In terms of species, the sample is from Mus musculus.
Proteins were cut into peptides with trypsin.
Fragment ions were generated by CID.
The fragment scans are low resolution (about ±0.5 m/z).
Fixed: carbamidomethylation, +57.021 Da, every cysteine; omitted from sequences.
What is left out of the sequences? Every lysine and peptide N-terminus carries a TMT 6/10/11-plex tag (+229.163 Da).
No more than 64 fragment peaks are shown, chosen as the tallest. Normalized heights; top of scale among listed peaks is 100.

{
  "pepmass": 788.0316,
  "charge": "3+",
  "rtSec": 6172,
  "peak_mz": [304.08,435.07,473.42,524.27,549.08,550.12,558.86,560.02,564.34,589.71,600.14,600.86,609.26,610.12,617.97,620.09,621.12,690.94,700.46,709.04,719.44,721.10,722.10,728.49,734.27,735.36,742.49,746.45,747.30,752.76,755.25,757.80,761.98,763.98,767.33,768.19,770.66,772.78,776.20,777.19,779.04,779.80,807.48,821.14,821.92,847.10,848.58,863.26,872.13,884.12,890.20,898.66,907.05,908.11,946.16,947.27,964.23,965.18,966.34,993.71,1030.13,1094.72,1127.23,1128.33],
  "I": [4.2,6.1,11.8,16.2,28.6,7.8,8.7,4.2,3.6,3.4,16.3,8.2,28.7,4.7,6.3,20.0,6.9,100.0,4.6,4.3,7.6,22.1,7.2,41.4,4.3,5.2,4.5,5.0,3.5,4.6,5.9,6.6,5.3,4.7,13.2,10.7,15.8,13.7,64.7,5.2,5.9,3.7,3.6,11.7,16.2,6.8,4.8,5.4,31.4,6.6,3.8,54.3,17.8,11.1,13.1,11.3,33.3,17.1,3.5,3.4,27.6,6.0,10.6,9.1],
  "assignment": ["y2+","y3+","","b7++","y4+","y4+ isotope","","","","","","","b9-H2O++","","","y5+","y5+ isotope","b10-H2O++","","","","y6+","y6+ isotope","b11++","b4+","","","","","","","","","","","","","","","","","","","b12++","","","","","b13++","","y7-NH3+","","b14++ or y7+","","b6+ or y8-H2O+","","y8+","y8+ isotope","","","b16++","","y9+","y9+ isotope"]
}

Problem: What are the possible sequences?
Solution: SPCCIVTSTYGWTANMER
Reliability: secure, 99%

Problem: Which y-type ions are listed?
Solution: y2, y3, y4, y5, y6, y8 and y9.

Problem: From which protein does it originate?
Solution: Heat shock protein HSP 90-alpha (Hsp90aa1, P07901), residues 596 to 613; it is shared, with other genes numbering 1.

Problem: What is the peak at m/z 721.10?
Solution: It is y6+ at m/z 721.10: the last 6 residues (TANMER), charge 1+.